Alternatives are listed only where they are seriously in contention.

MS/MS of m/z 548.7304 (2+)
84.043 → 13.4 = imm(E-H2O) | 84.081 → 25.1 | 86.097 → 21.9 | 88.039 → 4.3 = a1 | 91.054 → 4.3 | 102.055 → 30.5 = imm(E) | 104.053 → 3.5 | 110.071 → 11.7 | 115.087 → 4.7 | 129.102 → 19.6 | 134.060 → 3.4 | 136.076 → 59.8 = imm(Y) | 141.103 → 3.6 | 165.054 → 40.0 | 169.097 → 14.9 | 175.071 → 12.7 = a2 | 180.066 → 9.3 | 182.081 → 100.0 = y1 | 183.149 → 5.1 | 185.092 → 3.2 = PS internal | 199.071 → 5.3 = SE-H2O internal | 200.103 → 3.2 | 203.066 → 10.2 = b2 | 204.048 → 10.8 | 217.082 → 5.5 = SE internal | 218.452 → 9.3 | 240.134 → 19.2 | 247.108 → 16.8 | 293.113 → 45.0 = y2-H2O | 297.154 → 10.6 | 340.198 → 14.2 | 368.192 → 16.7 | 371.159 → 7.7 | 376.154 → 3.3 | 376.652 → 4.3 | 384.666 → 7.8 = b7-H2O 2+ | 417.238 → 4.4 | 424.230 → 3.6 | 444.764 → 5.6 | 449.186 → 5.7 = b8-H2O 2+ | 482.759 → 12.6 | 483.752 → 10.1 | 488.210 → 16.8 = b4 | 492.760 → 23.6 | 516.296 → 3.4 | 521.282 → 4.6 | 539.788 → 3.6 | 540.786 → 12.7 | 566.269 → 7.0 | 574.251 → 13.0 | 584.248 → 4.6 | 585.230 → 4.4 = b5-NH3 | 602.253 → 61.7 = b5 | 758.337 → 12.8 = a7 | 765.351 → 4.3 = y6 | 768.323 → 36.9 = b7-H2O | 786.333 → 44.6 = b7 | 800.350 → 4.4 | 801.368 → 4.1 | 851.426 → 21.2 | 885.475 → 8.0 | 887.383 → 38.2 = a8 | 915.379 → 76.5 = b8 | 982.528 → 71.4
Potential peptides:
  DSERNPSEY, probability 99%
Chemical formula: C44H65N13O20; Calculated monoisotopic mass: 1095.4469 Da; Precursor mass error: -0.6 ppm; Share of listed intensity explained: 54%; Bond coverage: 6 of 8; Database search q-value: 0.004; Protein: Protein Njmu-R1 (C17orf75, Q9HAS0); Organism: Homo sapiens

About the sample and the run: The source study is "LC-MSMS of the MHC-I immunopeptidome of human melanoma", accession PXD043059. Sample source (organism): Homo sapiens. The study maps the MHC class I immunopeptidome of human melanoma to identify tumor antigens for immunotherapy. HLA class I-bound peptides were immunopurified and sequenced by LC-MS/MS, and the peptides were identified against sample-specific databases built from RNA-sequencing. The deposited runs come from several melanoma samples (cell lines or tumor tissues), each injected once or twice, with no treatment groups. Sample preparation did not include digestion with a protease. What were the spectra measured on? orbitrap.